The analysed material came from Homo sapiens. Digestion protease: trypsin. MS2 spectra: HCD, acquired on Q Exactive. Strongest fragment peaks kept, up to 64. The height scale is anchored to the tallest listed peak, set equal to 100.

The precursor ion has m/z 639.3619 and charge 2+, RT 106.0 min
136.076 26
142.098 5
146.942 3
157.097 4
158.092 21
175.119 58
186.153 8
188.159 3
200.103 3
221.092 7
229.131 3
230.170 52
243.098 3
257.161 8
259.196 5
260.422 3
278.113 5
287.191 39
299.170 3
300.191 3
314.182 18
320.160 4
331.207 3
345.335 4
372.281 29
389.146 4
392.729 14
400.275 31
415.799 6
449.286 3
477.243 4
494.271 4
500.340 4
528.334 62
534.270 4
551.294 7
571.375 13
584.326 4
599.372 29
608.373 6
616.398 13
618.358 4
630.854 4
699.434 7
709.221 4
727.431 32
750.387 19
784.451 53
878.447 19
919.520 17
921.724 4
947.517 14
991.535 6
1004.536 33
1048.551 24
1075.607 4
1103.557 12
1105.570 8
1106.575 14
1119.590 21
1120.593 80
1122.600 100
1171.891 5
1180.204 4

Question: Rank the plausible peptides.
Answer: [TMT6plex]-GLQAQGYGVR
Estimated probability: 0.99

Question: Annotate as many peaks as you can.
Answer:
immonium Y 136.08
internal-GV 157.10
y1-NH3+ 158.09
y1+ 175.12
internal-QA 200.10
internal-GY 221.09
intact tag 230.17
y2-NH3+ 257.16
a1+ 259.20
internal-GYG 278.11
b1+ 287.19
y3-NH3+ 314.18
internal-YGV 320.16
y3+ 331.21
a2+ 372.28
b2+ 400.28
y4-NH3+ 477.24
y4+ 494.27
a3+ 500.34
b3+ 528.33
y5-NH3+ 534.27
y5+ 551.29
a4+ 571.38
b4+ 599.37
prec-NH3++ 630.85
a5+ 699.43
b5+ 727.43
y7+ 750.39
b6+ 784.45
y8+ 878.45
a7+ 919.52
b7+ 947.52
y9+ 991.54
b8+ 1004.54

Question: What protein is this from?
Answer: Tumor necrosis factor ligand superfamily member 13 (TNFSF13, O75888), residues 147 to 156; number of other genes with the same peptide: 1.

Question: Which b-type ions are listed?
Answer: b1, b2, b3, b4, b5, b6, b7 and b8.